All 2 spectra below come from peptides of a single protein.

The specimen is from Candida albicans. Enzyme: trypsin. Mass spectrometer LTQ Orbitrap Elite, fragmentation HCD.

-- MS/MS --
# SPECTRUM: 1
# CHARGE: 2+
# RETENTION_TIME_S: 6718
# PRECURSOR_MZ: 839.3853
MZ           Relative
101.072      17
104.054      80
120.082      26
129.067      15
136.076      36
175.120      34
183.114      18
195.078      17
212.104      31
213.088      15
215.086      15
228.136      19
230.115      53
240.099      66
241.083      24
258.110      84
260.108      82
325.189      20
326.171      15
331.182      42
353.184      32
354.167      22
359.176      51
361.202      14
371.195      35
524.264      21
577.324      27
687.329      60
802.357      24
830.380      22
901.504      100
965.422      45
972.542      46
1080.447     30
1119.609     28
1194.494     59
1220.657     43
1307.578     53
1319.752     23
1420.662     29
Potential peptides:
#1 QEILNDYDYYWR | firm
Peaks accounted for: 175.120 y1; 361.202 y2; 524.264 y3; 687.329 y4; 802.357 y5; 965.422 y6; 1080.447 y7; 1194.494 y8; 1307.578 y9; 1420.662 y10; 258.110 b2; 371.195 b3; 240.099 b2-H2O; 241.083 b2-NH3; 353.184 b3-H2O; 354.167 b3-NH3; 101.072 a1; 230.115 a2; 830.380 p-H2O++; 228.136 int. LN; 136.076 imm. Y
Probably mixed in: AGMVVTFAPAGVTTEVK [z=2] - 129.067 b2; 260.108 b3; 359.176 b4; 577.324 y5; 901.504 y9; 972.542 y10; 1119.609 y11; 1220.657 y12

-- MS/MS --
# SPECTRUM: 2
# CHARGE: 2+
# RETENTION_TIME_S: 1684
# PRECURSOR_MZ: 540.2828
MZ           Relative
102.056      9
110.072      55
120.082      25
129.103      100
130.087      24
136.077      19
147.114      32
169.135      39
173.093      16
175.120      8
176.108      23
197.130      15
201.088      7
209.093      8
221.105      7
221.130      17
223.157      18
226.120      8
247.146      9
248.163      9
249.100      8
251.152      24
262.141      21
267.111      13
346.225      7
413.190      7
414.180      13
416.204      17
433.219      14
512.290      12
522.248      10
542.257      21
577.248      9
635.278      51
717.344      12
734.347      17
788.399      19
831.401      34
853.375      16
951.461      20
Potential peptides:
#1 KYFEHLDK | firm
Peaks accounted for: 147.114 y1; 262.141 y2; 512.290 y4; 788.399 y6; 951.461 y7; 129.103 y1-H2O; 130.087 y1-NH3; 414.180 int. FEH; 577.248 int. YFEH; 102.056 imm. E; 110.072 imm. H; 120.082 imm. F; 136.077 imm. Y

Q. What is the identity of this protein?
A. Glycolipid 2-alpha-mannosyltransferase 1 (MNT1, Q00310).

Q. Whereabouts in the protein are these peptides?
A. QEILNDYDYYWR (223-234), KYFEHLDK (332-339).

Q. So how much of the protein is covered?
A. 20/431 residues (5%).